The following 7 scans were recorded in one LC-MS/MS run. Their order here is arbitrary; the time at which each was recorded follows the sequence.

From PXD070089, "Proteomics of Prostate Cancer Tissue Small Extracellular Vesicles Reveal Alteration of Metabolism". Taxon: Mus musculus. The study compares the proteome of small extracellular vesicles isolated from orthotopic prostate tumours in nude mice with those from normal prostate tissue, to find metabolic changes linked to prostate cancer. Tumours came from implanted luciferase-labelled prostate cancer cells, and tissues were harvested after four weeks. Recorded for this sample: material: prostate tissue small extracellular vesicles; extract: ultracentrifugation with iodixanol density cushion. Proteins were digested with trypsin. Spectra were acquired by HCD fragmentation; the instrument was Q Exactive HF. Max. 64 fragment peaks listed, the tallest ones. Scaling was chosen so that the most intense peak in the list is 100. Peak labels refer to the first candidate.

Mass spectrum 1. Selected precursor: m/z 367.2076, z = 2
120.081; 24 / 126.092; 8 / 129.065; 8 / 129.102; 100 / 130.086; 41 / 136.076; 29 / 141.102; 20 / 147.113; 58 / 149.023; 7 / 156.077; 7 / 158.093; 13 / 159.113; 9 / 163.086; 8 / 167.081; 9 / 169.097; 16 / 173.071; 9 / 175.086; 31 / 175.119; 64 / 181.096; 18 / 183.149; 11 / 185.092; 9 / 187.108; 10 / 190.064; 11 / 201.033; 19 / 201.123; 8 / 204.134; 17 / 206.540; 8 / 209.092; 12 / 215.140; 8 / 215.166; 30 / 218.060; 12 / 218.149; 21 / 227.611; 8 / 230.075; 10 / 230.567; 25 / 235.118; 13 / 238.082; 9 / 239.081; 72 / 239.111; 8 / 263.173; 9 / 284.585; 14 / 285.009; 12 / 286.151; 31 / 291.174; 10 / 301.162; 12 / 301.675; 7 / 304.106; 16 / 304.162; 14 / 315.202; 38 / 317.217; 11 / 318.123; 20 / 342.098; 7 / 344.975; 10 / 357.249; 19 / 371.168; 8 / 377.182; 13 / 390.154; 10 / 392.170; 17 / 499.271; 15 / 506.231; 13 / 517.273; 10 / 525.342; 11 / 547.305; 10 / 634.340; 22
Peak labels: y1 +K = 147.113 | y2 +G = 204.134 | y3 +I = 317.217 | y5 +TE = 547.305 | y6 +S = 634.340 | b2 +VS = 187.108 | y1-H2O = 129.102 | y1-NH3 = 130.086 | b2-H2O = 169.097 | a2 = 159.113
Top hit: VSTEIGK
Conf.: secure
RT: 10.0 min

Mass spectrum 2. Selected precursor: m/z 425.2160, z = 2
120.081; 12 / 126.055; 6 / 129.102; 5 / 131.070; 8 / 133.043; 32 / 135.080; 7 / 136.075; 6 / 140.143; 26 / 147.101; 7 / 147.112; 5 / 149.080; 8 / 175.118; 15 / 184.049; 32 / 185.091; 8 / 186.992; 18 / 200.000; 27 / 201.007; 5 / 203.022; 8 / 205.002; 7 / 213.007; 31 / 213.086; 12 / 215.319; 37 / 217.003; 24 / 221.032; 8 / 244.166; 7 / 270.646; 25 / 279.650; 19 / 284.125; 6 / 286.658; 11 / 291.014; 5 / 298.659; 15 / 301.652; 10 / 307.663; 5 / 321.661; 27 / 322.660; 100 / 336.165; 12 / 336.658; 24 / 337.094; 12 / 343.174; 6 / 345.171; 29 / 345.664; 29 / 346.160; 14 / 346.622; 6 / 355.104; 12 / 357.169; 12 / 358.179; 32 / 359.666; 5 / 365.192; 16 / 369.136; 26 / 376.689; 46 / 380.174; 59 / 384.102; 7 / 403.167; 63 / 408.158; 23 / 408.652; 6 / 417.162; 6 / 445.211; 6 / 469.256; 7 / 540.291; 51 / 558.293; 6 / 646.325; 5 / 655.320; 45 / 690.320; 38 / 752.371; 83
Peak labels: y1 +R = 175.118 | y3 +FF = 469.256 | y4 +A = 540.291 | y4++ = 270.646 | y5 +D = 655.320 | y6 +P = 752.371 | y6++ = 376.689 | internal-PDA = 284.125 | F immonium = 120.081
Top hit: PPDAFFR
Conf.: secure
RT: 46.6 min

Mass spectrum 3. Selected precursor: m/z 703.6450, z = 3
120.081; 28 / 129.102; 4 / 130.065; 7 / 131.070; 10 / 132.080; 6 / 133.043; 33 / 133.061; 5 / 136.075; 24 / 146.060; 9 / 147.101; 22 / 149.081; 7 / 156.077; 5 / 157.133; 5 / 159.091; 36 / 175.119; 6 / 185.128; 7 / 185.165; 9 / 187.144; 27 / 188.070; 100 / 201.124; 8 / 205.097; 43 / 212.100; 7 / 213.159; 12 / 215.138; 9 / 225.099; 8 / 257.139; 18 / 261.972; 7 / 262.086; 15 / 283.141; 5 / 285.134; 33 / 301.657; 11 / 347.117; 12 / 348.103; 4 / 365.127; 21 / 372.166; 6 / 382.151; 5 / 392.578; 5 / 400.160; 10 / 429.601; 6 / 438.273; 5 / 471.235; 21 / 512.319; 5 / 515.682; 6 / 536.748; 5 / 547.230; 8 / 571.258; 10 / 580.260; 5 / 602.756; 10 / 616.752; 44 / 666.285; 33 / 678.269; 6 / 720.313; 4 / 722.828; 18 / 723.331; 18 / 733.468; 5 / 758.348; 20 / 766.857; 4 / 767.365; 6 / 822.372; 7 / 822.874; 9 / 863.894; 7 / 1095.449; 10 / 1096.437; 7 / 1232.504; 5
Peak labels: y1 +W = 205.097 | y2 +C[Carbamidomethyl] = 365.127 | b2 +HF = 285.134 | b3 +D = 400.160 | b4 +F = 547.230 | b5 +M = 678.269 | b9 = 1095.449 | b10 +H = 1232.504 | b10++ = 616.752 | b11++ +V = 666.285 | b12++ +L = 722.828 | b13++ +A = 758.348 | b14++ +Q = 822.372 | y2-H2O = 347.117 | b3-H2O = 382.151 | b15-H2O++ = 863.894 | a2 = 257.139 | a3 = 372.166 | internal-LA-CO = 157.133 | internal-LA = 185.128 | internal-VL-CO = 185.165 | internal-VL = 213.159 | internal-TC[Carbamidomethyl] = 262.086 | F immonium = 120.081 | C(cam) immonium = 133.043 | W immonium = 159.091 | b12++ 13C = 723.331 | b14++ 13C = 822.874
Top hit: HFDFMGTC[Carbamidomethyl]VHVLAQTC[Carbamidomethyl]W
Conf.: secure
RT: 52.0 min

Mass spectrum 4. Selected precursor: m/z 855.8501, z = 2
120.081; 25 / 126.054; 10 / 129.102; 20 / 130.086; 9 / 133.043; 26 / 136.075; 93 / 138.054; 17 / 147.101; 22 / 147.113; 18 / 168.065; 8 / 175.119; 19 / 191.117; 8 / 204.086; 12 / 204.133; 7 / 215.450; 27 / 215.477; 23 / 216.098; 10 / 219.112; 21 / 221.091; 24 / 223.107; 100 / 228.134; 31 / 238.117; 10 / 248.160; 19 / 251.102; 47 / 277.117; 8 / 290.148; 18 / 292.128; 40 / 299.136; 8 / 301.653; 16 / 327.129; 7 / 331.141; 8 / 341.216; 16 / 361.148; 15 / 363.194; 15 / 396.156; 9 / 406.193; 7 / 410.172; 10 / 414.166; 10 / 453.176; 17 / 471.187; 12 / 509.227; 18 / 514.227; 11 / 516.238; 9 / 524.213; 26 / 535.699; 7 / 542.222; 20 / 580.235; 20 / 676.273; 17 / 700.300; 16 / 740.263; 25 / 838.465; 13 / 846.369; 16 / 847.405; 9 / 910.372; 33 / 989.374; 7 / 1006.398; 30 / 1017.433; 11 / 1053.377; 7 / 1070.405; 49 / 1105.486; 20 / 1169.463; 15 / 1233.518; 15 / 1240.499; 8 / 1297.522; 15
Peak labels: y1 +K = 147.113 | y5 = 580.235 | y6 +C[Carbamidomethyl] = 740.263 | y8 +GL = 910.372 | y9 +C[Carbamidomethyl] = 1070.405 | y9++ = 535.699 | y10 +V = 1169.463 | y11 +A = 1240.499 | y12 +G = 1297.522 | b2 +SY = 251.102 | b3 +Y = 414.166 | b4 +G = 471.187 | b5 +A = 542.222 | y1-H2O = 129.102 | y1-NH3 = 130.086 | y5-CH4SO = 516.238 | y6-CH4SO = 676.273 | y8-CH4SO = 846.369 | y9-CH4SO = 1006.398 | y9-NH3 = 1053.377 | b3-H2O = 396.156 | b4-H2O = 453.176 | b5-H2O = 524.213 | a2 = 223.107 | a5 = 514.227 | internal-YG = 221.091 | internal-GAV = 228.134 | internal-YGA = 292.128 | internal-AVC[Carbamidomethyl] = 331.141 | C(cam) immonium = 133.043 | Y immonium = 136.075
Top hit: SYYGAVC[Carbamidomethyl]GLC[Carbamidomethyl]GNM[Oxidation]DK
Conf.: secure
RT: 29.1 min

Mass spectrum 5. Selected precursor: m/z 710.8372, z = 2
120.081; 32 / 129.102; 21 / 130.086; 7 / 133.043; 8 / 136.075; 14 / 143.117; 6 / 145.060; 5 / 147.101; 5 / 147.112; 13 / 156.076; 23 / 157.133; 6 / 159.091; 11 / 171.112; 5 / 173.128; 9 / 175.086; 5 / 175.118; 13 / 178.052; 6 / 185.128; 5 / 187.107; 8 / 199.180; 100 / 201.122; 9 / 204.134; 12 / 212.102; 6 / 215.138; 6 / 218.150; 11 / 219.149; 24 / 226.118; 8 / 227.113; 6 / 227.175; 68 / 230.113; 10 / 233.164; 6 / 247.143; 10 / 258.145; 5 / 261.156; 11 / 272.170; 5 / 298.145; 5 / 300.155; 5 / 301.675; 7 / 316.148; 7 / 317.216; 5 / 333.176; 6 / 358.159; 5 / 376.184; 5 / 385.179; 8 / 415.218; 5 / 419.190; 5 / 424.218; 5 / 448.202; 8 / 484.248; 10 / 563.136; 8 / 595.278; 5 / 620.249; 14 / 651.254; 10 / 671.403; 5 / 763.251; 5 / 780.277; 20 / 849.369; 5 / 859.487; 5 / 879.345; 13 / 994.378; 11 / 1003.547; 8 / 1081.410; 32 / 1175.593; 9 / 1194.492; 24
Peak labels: y1 +K = 147.112 | y2 +A = 218.150 | y3 +D = 333.176 | y4 +D = 448.202 | y6 +GD = 620.249 | y7 +C[Carbamidomethyl] = 780.277 | y8 +V = 879.345 | y9 +D = 994.378 | y10 +S = 1081.410 | y11 +I = 1194.492 | b2 +LI = 227.175 | y1-H2O = 129.102 | y1-NH3 = 130.086 | y2-NH3 = 201.122 | y3-NH3 = 316.148 | y7-NH3 = 763.251 | a2 = 199.180 | internal-ISDV = 415.218 | C(cam) immonium = 133.043
Top hit: LIISDVC[Carbamidomethyl]GDDDAK
Conf.: secure
RT: 29.2 min

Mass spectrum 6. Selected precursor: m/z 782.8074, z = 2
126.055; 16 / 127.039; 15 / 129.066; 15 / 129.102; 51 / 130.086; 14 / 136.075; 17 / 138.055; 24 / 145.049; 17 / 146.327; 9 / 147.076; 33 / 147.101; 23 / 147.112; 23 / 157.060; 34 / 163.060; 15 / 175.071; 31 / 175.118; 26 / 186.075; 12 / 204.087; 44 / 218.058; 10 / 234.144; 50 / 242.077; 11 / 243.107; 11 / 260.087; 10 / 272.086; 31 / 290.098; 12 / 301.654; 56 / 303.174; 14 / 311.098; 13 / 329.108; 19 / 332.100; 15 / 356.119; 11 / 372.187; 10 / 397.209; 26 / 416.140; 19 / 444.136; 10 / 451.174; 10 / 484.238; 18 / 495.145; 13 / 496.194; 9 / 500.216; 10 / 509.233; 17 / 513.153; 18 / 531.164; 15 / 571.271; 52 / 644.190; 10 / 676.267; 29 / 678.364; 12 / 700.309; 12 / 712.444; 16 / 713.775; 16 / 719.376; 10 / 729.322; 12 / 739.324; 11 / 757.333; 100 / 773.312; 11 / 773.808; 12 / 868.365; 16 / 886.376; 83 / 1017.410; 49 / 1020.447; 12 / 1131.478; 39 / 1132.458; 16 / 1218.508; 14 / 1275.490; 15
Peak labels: y1 +K = 147.112 | y2 +S = 234.144 | y3 +Y = 397.209 | y4 +S = 484.238 | y5 +S = 571.271 | y6 +E = 700.309 | y7 +G = 757.333 | y8 +E = 886.376 | y9 +M = 1017.410 | b2 +SS = 175.071 | b3 +D = 290.098 | y1-H2O = 129.102 | y1-NH3 = 130.086 | y7-H2O = 739.324 | y8-H2O = 868.365 | b2-H2O = 157.060 | b3-H2O = 272.086 | b4-H2O = 329.108 | b5-H2O = 416.140 | b6-NH3 = 531.164 | a2 = 147.076 | internal-SDG-H2O = 242.077 | internal-SDG = 260.087 | Y immonium = 136.075
Top hit: SSDGSNMEGESSYSK
Conf.: secure
RT: 12.0 min

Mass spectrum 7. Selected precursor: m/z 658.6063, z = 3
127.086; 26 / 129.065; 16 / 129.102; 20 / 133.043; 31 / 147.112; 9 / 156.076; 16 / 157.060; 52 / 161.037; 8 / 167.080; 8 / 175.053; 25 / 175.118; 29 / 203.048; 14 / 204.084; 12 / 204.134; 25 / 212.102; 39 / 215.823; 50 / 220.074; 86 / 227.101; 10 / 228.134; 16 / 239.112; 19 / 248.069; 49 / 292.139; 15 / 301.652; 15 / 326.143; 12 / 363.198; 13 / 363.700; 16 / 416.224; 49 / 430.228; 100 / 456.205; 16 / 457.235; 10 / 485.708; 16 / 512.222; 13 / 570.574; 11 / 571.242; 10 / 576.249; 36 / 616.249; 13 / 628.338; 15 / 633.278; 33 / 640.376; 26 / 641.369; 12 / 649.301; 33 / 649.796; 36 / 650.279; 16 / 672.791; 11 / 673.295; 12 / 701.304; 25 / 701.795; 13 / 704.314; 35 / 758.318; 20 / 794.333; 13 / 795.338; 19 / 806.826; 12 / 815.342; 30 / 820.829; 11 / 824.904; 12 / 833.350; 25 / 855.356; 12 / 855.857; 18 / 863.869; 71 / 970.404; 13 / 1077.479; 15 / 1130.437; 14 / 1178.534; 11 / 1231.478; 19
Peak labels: y1 +R = 175.118 | y4 +PSG = 416.224 | y5 +C[Carbamidomethyl] = 576.249 | y6 +G = 633.278 | y7 +A = 704.314 | y8 +E = 833.350 | y9 +H = 970.404 | y9++ = 485.708 | y10 +C[Carbamidomethyl] = 1130.437 | y11 +T = 1231.478 | y11++ = 616.249 | y12++ +L = 672.791 | y13++ +G = 701.304 | y14++ +N = 758.318 | y15++ +N = 815.342 | y16++ +P = 863.869 | b2 +C[Carbamidomethyl]S = 248.069 | y15-NH3++ = 806.826 | y16-NH3++ = 855.356 | a1 = 133.043 | a2 = 220.074 | internal-AG = 129.065 | internal-PN = 212.102 | internal-PNN = 326.143 | internal-LTC[Carbamidomethyl]H = 512.222 | y12++ 13C = 673.295 | y16-NH3++ 13C = 855.857
Top hit: C[Carbamidomethyl]SPNNGLTC[Carbamidomethyl]HEAGC[Carbamidomethyl]PSGR
Conf.: secure
RT: 11.9 min